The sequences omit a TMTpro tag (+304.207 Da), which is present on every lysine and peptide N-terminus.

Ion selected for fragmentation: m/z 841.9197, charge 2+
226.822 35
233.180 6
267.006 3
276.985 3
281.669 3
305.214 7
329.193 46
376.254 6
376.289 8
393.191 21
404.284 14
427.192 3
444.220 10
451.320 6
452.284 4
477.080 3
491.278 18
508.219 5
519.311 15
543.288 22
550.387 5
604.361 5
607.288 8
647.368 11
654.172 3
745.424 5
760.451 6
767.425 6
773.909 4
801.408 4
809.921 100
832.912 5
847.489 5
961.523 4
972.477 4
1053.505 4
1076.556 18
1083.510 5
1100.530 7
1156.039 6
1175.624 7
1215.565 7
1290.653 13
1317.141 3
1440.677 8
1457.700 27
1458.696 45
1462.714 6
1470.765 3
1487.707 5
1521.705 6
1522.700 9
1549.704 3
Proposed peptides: {"VDQLSNDVN[+0.9840]AM[+15.9949]R": "99%"}
Mods: deamidation on N9 and oxidation on M11 | Molecular formula: C62[13C]7H116N18[15N]2O26S | Monoisotopic mass: 1681.8266 Da | Mass error: -1.0 ppm | Bond coverage: 9 of 11 | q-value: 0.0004 | Order taken from the database: A10-R12
Ion assignments: [(393.191, "y_3"), (508.219, "y_4"), (607.288, "y_5"), (404.284, "b_1"), (519.311, "b_2"), (647.368, "b_3"), (760.451, "b_4"), (847.489, "b_5"), (961.523, "b_6"), (1076.556, "b_7"), (1175.624, "b_8"), (1290.653, "b_9"), (329.193, "y_3-CH4SO"), (444.220, "y_4-CH4SO"), (543.288, "y_5-CH4SO"), (972.477, "y_9-CH4SO"), (1100.530, "y_10-CH4SO"), (1215.565, "y_11-CH4SO"), (376.289, "a_1"), (809.921, "precursor-CH4SO^2"), (832.912, "precursor-H2O^2"), (305.214, "whole tag")]

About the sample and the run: Digestion of the proteins employed trypsin. The mass spectrometer used for acquisition was Orbitrap Fusion Lumos.